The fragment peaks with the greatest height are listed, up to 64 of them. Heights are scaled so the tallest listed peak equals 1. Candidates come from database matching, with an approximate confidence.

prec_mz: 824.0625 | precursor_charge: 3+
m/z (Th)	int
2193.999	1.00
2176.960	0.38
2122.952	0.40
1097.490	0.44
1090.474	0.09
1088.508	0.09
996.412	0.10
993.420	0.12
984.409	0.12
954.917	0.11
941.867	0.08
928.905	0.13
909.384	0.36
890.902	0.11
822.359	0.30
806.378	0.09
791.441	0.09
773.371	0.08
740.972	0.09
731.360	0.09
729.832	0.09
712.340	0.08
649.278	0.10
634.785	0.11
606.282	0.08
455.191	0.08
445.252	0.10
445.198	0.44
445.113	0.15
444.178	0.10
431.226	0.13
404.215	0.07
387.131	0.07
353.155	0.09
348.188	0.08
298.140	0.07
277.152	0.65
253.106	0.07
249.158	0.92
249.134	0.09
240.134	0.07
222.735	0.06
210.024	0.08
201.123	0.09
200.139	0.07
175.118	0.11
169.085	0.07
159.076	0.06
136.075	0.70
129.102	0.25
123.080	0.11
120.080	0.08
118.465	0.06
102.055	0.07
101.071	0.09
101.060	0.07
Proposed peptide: YLATIEKQLENGGGSSSESQTDR (prob. 90%)
Precursor mass error: +1.5 ppm | Share of listed intensity explained: 61% | Protein match: Nuclear pore complex protein Nup50 (Nup50, Q9JIH2)
Fragment assignments:
101.07,immonium Q
102.06,immonium E
136.08,immonium Y
175.12,y1
249.16,a2
277.15,b2
348.19,b3
431.23,b4-H2O
455.19,y8^2
606.28,y5
822.36,y7
909.38,y8
954.92,y18^2
996.41,y9
1088.51,y21-H2O^2
1097.49,y21^2
2122.95,y20
2176.96,y21-NH3
2194.00,y21

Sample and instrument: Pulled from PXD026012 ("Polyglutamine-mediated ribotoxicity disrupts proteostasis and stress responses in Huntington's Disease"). Species listed for the study: Homo sapiens and Mus musculus. Recorded for this sample: method: HCD, Orbitrap MS/MS peak list (MaxQuant). Digestion: trypsin. Fragment peaks have been charge-reduced to 1+ wherever their charge could be determined.